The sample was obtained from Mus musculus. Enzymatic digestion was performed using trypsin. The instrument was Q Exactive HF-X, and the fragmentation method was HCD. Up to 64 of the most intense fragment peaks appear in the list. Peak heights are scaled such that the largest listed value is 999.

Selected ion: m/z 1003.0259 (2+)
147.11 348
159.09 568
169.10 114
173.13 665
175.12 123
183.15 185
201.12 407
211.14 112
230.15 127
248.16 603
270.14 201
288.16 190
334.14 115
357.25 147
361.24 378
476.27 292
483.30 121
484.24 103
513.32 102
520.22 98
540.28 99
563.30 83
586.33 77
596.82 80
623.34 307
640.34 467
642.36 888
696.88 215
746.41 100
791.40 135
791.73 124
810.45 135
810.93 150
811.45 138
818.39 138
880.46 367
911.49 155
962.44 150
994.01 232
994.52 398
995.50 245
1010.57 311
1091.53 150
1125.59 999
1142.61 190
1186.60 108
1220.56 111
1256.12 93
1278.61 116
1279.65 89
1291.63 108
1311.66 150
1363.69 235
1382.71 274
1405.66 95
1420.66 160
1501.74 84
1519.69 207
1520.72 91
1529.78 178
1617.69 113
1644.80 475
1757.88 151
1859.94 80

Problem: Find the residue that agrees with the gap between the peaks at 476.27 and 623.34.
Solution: gap=147.07; residue=phenylalanine (F); residue mass=147.07

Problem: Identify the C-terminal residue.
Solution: Lysine, written K.

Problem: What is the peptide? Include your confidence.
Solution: RVSGLEPATVDWAFDLTK (prob. 0.99)

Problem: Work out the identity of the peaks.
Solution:
mz,ion
147.11,y1
159.09,immonium W
169.10,internal-PA
173.13,internal-TV-CO
201.12,internal-TV
230.15,y2-H2O
248.16,y2
270.14,internal-PAT
334.14,internal-AFD
361.24,y3
476.27,y4
484.24,internal-PATVD
513.32,b5
520.22,internal-DWAF
563.30,b11++
623.34,y5
642.36,b6
810.45,b8
880.46,y7
911.49,b9
994.01,p-H2O++
994.52,p-NH3++
1010.57,b10
1125.59,b11
1311.66,b12
1363.69,y12
1382.71,b13
1529.78,b14
1644.80,b15
1757.88,b16

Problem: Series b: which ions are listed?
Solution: b5, b6, b8, b9, b10, b11, b12, b13, b14, b15 and b16.

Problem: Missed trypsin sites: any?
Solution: missed=1; after R1.

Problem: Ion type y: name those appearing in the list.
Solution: y1, y2, y3, y4, y5, y7 and y12.